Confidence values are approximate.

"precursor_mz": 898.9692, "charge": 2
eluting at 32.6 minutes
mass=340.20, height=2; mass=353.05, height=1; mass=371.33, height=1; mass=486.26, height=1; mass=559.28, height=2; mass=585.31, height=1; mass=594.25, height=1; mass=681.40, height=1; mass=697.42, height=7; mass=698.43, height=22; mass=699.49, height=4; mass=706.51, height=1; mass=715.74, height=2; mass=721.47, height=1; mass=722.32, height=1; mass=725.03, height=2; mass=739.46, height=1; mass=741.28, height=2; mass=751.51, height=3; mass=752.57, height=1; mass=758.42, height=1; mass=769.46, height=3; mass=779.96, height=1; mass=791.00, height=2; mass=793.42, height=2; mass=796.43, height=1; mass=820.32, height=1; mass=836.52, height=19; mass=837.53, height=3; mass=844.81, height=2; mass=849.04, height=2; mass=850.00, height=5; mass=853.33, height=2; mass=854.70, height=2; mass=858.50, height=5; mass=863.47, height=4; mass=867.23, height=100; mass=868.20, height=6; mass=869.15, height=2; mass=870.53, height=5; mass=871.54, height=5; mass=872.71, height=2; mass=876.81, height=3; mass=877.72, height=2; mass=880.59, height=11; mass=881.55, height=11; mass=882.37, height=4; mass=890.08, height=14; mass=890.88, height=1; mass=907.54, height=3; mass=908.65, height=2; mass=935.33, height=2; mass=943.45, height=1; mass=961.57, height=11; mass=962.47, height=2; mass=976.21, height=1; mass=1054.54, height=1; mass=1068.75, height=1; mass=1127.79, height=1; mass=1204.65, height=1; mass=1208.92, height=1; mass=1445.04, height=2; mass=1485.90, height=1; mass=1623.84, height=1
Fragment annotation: 961.57 = y8, 836.52 = b8, 697.42 = y6-H2O, 698.43 = y6-NH3, 907.54 = a9, 890.08 = prec-H2O^2+, 699.49 = y6-NH3 iso1, 837.53 = b8 iso1, 962.47 = y8 iso1
Hits:
* RVHVTGADVM(ox)GWTPVR 0.90
Modifications: oxidation on M10
Chemical formula: C78H125N25O22S
Monoisotopic mass: 1795.9152 Da
Precursor mass error: +4.8 ppm
Protein match: Probable endolytic peptidoglycan transglycosylase RlpA (rlpA, U1FE69)
Location: 67-82

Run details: Material from Cutibacterium granulosum DSM 20700 was analysed. Protease for the digest: trypsin. Fragmentation: CID; instrument: Orbitrap Fusion Lumos. Fragments were measured at unit resolution, so match them within 0.5 m/z.